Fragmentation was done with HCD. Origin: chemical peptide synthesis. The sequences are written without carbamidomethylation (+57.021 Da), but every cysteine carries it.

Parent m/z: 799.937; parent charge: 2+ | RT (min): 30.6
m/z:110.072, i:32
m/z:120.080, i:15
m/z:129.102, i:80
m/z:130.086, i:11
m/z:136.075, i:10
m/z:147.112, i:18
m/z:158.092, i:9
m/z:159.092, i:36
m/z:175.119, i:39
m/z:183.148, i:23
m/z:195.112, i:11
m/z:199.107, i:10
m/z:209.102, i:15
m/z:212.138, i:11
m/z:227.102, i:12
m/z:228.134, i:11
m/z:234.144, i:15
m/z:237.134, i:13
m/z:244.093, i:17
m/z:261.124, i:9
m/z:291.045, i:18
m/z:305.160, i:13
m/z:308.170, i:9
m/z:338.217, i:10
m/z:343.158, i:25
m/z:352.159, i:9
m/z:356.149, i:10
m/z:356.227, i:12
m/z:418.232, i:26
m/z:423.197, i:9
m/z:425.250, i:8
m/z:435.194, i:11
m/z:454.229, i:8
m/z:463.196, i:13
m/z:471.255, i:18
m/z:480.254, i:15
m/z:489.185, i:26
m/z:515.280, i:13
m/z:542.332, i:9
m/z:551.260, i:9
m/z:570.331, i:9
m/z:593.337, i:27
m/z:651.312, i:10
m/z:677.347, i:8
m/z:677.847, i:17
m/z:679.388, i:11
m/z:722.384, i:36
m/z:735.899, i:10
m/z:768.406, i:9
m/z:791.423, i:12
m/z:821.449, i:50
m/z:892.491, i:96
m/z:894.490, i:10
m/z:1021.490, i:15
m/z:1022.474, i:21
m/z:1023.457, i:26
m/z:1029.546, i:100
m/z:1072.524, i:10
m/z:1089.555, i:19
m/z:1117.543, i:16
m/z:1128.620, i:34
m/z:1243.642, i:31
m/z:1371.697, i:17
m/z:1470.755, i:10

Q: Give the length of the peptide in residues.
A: A total of 14 residues.

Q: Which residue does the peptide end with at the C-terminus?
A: Arginine (R)

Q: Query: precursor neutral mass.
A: That works out to 1597.859 Da: (m/z − 1.00728) × 2.

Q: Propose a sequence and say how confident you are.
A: KVQDVHAVEISAFR - 0.99

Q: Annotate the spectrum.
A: 1029.546 (y9) | 892.491 (y8) | 821.449 (y7) | 175.119 (y1) | 722.384 (y6) | 1128.620 (y10) | 110.072 (Imm-H) | 1243.642 (y11) | 593.337 (y5) | 343.158 (VQD internal) | 471.255 (b4) | 1371.697 (y12) | 244.093 (QD internal) | 677.847 (y12-NH3^2+) | 209.102 (HA internal) | 120.080 (Imm-F) | 480.254 (y4) | 237.134 (VH internal) | 515.280 (y9^2+) | 305.160 (y2-NH3) | 791.423 (parent-NH3^2+) | 356.227 (b3) | 228.134 (VQ internal) | 735.899 (y13^2+) | 338.217 (b3-H2O) | 1470.755 (y13) | 308.170 (VHA internal) | 352.159 (DVH internal) | 542.332 (a5) | 158.092 (y1-NH3) | 570.331 (b5) | 423.197 (DVHA internal) | 677.347 (y12-H2O^2+) | 454.229 (b4-NH3)